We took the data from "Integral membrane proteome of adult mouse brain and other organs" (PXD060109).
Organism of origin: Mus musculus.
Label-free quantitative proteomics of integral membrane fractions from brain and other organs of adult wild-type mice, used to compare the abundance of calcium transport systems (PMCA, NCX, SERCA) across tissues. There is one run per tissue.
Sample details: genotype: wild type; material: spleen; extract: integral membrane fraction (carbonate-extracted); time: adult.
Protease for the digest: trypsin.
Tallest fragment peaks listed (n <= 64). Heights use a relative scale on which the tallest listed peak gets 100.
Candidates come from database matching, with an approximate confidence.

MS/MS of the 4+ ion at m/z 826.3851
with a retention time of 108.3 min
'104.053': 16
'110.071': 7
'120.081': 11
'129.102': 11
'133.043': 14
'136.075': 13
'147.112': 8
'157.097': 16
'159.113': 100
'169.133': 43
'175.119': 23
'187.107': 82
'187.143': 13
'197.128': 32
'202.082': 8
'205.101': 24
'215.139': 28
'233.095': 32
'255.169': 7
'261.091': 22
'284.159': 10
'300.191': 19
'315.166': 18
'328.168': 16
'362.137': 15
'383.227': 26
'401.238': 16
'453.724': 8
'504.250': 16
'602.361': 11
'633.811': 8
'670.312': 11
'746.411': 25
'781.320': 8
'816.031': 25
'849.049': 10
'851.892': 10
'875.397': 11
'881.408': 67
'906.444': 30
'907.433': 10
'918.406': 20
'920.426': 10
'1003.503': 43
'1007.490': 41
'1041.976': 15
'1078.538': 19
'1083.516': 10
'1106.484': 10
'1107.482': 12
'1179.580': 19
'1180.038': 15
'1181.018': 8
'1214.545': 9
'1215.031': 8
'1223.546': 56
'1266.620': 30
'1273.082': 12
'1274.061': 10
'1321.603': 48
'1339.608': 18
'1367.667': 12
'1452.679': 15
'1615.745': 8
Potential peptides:
  SVLTMEPVSFENEHSYLC[+57.0215]TATC[+57.0215]GSGKLER - 99%
Modifications: carbamidomethylation on C18 and carbamidomethylation on C22
Theoretical neutral mass: 3301.5053 Da
Precursor error: +1.8 ppm
Matched intensity: 81%
Cleavages seen: 21 of 28
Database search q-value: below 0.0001
Annotation: [(104.05, "immonium M"), (110.07, "immonium H"), (120.08, "immonium F"), (133.04, "immonium C(cam)"), (136.08, "immonium Y"), (159.11, "a2"), (169.13, "int. PV-CO"), (175.12, "y1"), (187.11, "b2"), (187.14, "int. LT-CO"), (197.13, "int. PV"), (202.08, "int. GSG"), (205.10, "int. TM-CO"), (215.14, "int. LT"), (233.10, "int. TM"), (261.09, "int. ME"), (284.16, "int. PVS"), (300.19, "b3"), (362.14, "int. TME"), (383.23, "b4-H2O"), (401.24, "b4"), (453.72, "y8^2"), (504.25, "y9^2"), (602.36, "y5"), (670.31, "y12^2"), (746.41, "y7"), (816.03, "y21^3"), (849.05, "y22^3"), (851.89, "y15^2"), (881.41, "y23^3"), (906.44, "y8"), (920.43, "y16^2"), (1007.49, "y9"), (1041.98, "y18^2"), (1078.54, "y10"), (1106.48, "y19^2"), (1179.58, "y11"), (1180.04, "y20^2"), (1214.55, "y21-H2O^2"), (1215.03, "y21-NH3^2"), (1223.55, "y21^2"), (1273.08, "y22^2"), (1321.60, "y23^2"), (1339.61, "y12"), (1452.68, "y13"), (1615.75, "y14")]